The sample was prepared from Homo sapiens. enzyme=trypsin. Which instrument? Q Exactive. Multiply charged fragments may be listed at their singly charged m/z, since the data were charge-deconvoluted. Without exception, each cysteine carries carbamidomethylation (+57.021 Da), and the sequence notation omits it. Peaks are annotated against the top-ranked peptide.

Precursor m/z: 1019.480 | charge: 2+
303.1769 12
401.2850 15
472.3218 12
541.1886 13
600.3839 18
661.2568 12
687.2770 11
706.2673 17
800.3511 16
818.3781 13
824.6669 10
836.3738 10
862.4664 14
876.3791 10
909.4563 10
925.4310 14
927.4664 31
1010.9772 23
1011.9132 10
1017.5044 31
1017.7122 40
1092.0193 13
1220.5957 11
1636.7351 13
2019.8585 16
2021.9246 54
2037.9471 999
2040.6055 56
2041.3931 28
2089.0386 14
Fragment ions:
m/z 401.2850: y3 +LLR
m/z 472.3218: y4 +A
m/z 600.3839: y5 +Q
m/z 862.4664: y7 +FD
m/z 1220.5957: y11
m/z 925.4310: y17²⁺
m/z 818.3781: b8
m/z 541.1886: b6-NH3
m/z 687.2770: b7-H2O
m/z 800.3511: b8-H2O
m/z 1010.9772: precursor-NH3²⁺
m/z 2037.9471: precursor
Call: STNGDT(-h2o)FLGGEDFDQALLR
ID confidence: 0.20
Other contenders: STNGD(-h2o)TFLGGEDFDQALLR (confidence 0.10)
The doubt is over which residue is modified.
Neutral mass: 2036.945 Da